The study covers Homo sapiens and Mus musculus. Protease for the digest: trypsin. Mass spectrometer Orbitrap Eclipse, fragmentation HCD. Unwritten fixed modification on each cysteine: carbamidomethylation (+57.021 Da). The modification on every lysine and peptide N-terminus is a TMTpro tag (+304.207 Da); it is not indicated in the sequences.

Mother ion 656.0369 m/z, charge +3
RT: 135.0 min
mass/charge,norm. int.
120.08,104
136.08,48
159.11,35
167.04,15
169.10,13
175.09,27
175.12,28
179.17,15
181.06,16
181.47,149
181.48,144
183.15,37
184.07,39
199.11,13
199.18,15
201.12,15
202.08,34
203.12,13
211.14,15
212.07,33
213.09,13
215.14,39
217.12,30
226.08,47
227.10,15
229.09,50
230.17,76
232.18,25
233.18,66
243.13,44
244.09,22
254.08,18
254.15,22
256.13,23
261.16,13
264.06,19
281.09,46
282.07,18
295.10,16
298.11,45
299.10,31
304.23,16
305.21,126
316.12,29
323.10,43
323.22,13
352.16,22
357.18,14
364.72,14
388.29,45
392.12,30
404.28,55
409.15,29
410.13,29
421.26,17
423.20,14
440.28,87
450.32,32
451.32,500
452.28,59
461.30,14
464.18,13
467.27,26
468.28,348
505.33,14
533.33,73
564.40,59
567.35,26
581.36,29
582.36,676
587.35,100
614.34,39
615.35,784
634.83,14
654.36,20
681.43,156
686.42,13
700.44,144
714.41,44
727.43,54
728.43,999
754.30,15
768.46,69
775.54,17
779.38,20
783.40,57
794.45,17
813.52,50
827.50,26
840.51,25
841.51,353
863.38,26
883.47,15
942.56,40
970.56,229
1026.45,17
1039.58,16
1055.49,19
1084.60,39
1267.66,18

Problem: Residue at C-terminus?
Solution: Lysine [K].

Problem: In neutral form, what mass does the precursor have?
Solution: It comes to 1965.089 Da, via (m/z − 1.00728) × 3.

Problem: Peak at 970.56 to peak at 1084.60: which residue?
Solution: That is a gap of 114.04, so it matches asparagine (N) (residue mass 114.04).

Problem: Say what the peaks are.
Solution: 728.43 = b3, 615.35 = b2, 582.36 = y2, 451.32 = y1, 841.51 = b4, 468.28 = b1, 970.56 = b5, 681.43 = y3, 700.44 = a3, 305.21 = tag ion, 120.08 = F immonium, 587.35 = a2, 440.28 = a1, 768.46 = y4, 229.09 = int NN, 813.52 = a4, 136.08 = Y immonium, 226.08 = int EN-H2O, 298.11 = int NNS-H2O, 243.13 = int LE, 942.56 = a5, 1084.60 = b6, 184.07 = int NS-H2O, 215.14 = int LE-CO, 202.08 = int NS, 316.12 = int NNS, 244.09 = int EN, 1267.66 = b8-H2O, 357.18 = int LEN, 261.16 = int FL

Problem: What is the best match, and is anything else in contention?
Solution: YFLLENNSVMK, 99%

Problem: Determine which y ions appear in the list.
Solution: y1, y2, y3 and y4.

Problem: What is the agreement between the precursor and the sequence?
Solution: The calculated m/z equals 656.0370; accordingly, the error equals -0.1 ppm.